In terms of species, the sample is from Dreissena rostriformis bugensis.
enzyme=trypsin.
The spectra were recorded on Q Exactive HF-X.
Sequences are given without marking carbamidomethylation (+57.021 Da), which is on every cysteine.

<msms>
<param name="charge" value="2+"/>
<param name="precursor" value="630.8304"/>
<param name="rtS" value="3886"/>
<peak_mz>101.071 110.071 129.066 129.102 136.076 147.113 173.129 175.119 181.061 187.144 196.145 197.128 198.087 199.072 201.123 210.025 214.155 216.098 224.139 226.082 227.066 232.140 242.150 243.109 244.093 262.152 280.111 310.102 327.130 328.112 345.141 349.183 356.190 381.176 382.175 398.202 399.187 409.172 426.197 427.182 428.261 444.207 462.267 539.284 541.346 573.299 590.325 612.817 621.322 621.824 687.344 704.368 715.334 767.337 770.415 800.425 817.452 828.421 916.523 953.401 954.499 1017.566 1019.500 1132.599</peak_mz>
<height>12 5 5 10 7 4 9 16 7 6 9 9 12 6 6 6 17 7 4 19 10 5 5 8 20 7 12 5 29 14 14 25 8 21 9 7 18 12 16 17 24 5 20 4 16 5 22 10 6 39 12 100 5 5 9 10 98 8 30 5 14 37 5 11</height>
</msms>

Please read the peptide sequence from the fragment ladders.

The uncharged mass of the precursor at m/z 630.8304 (2+) is 1259.646 Da.

The y series goes from the C-terminus, and its starting value is water plus a proton (19.018):
y1 175.119: +156.101 = R
y2 262.152: +87.033 = S
y3 349.183: +87.031 = S
y4 462.267: +113.084 = L/I
y5 590.325: +128.058 = Q
y6 704.368: +114.043 = N
y7 817.452: +113.084 = L/I
y8 916.523: +99.071 = V
y9 1017.566: +101.043 = T
y10 1132.599: +115.033 = D
MH+ exceeds the last y ion by 128.05, corresponding to Q

From a start of one proton (1.007), the b ions read from the N-terminal end:
b2 244.093: +243.086 = a mass that would fit D + Q, or E + N, or G + W
b3 345.141: +101.048 = T
b4 444.207: +99.066 = V

Assigned peptide QDTVINQISSR, theoretical mass 1259.647 Da. Note that the steps do not separate L from I.

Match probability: 99%
Peaks accounted for:
101.071 → a1
173.129 → internal-TV-CO
175.119 → y1
201.123 → internal-TV
214.155 → internal-QI-CO
216.098 → a2
226.082 → b2-H2O
227.066 → b2-NH3
242.150 → internal-QI
243.109 → internal-NQ
244.093 → b2
262.152 → y2
327.130 → b3-H2O
328.112 → b3-NH3
345.141 → b3
349.183 → y3
356.190 → internal-INQ
426.197 → b4-H2O
427.182 → b4-NH3
444.207 → b4
462.267 → y4
539.284 → b5-H2O
573.299 → y5-NH3
590.325 → y5
621.824 → precursor-H2O++
687.344 → y6-NH3
704.368 → y6
800.425 → y7-NH3
817.452 → y7
916.523 → y8
1017.566 → y9
1132.599 → y10